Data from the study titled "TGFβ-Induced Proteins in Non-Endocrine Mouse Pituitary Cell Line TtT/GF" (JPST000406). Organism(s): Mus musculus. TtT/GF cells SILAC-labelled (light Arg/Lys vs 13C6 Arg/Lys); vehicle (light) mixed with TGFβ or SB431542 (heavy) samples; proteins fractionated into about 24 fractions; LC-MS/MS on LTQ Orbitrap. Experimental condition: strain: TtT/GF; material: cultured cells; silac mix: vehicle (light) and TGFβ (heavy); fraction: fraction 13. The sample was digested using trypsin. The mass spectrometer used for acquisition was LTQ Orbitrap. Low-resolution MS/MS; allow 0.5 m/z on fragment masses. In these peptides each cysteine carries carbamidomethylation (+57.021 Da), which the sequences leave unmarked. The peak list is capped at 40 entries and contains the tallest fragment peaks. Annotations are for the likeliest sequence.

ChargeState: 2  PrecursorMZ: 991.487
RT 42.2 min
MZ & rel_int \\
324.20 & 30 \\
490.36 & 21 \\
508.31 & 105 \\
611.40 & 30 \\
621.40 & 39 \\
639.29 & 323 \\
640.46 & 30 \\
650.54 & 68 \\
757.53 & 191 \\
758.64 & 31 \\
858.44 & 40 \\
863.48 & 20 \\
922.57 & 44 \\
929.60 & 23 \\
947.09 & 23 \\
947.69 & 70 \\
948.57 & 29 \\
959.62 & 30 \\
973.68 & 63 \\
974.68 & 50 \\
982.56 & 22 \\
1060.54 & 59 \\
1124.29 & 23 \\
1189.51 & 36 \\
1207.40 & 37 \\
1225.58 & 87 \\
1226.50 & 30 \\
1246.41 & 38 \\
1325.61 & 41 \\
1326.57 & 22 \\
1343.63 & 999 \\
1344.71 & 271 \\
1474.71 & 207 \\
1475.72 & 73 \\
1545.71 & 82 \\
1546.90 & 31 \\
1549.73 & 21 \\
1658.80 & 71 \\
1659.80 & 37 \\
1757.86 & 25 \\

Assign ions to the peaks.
{"757.53": "y7", "858.44": "y8 +T", "959.62": "y9 +T", "1060.54": "y10 +T", "1189.51": "y11 +E", "1343.63": "y13 +PG", "1474.71": "y14 +M", "1545.71": "y15 +A", "1658.80": "y16 +L", "1757.86": "y17 +V", "324.20": "b3 +SHV", "508.31": "b5 +LA", "639.29": "b6 +M", "922.57": "b9 +PGE", "1225.58": "b12 +TTT", "1549.73": "b15 +PVQ", "1325.61": "y13-H2O", "490.36": "b5-H2O", "621.40": "b6-H2O", "611.40": "a6", "982.56": "precursor-H2O++", "640.46": "b6 iso1", "758.64": "y7 iso1", "1226.50": "b12 iso1", "1344.71": "y13 iso1", "1475.72": "y14 iso1", "1546.90": "y15 iso1", "1659.80": "y16 iso1"}

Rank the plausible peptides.
SHVLAMPGETTTPVQGSNR - 0.99

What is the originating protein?
Zinc finger CCCH-type antiviral protein 1 (Zc3hav1, Q3UPF5), residues 516 to 534.

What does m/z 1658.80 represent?
Identity of m/z 1658.80: y16 - the last 16 residues (LAMPGETTTPVQGSNR), charge 1+.